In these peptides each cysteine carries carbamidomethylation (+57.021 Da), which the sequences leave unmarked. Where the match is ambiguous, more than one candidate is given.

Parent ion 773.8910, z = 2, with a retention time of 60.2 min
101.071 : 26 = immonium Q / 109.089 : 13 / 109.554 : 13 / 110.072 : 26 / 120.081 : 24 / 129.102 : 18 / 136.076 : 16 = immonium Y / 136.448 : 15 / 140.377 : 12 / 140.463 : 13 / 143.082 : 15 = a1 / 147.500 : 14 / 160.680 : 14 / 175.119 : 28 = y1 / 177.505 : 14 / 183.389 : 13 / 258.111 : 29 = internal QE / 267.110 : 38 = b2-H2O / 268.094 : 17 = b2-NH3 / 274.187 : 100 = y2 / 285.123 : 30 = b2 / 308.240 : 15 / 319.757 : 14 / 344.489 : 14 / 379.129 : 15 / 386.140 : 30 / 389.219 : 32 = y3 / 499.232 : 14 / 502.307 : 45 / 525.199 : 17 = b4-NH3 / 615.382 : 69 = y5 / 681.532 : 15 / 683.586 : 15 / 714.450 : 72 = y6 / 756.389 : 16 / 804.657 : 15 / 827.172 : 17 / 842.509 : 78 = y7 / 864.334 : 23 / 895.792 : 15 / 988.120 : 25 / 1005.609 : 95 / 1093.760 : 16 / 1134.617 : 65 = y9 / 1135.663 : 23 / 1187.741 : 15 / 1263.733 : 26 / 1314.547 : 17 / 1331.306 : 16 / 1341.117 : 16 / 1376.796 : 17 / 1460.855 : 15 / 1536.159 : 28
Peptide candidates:
1. (+42.01)-QNQEYQVLLDVR	90%
PTMs: acetylation on the N-terminus
Elemental formula: C67H107N19O23
Calculated mass: 1545.7787 Da
Bond coverage: 8 of 11
Neutral mass: 1545.767 Da
Order not shown by the fragments: Q1-N2, E4-Y5

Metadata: The sample was sourced from Homo sapiens. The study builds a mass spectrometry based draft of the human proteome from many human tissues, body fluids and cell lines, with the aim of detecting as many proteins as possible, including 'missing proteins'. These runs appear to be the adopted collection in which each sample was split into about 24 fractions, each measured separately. Cleaved with trypsin. Fragment ions were generated by HCD.